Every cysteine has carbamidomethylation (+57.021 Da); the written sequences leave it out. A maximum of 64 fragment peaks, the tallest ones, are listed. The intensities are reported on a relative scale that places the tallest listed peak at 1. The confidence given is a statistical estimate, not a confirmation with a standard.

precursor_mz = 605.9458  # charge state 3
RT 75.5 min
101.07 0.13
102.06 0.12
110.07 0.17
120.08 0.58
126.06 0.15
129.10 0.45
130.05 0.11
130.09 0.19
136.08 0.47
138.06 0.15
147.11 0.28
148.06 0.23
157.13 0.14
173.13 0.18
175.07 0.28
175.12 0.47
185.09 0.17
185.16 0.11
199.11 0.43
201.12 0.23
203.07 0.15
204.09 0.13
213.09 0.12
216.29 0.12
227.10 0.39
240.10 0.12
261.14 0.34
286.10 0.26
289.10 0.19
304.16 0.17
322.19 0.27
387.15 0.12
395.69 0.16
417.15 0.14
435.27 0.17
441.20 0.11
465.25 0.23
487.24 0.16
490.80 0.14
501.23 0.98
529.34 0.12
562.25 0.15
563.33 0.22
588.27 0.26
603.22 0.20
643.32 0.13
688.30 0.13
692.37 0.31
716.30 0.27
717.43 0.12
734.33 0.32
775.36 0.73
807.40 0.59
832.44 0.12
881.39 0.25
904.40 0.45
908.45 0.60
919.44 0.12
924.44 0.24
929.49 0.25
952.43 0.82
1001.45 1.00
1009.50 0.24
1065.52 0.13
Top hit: CQQEGLVPEGGVEEER
Reliability: 99%
PTMs: only the fixed ones
Calculated monoisotopic mass: 1814.8105 Da
Precursor mass error: +2.8 ppm
Matched intensity: 29%
Bonds covered: 10 of 15
Organism: Homo sapiens
Matched peaks:
101.07  Q immonium
102.06  E immonium
175.12  y1
289.10  b2
304.16  y2
417.15  b3
501.23  y9^2
562.25  y4
603.22  b5
716.30  b6
775.36  y7
904.40  y8
1001.45  y9

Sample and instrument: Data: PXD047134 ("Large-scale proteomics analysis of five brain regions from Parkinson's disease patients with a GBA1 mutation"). Taxonomy: Homo sapiens. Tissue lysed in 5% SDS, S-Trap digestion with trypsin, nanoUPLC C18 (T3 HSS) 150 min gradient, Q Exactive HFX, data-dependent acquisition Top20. Sample conditions: material: brain tissue; clinical group: idiopathic Parkinson's disease. Proteolysis was carried out with trypsin. Dissociation method: HCD.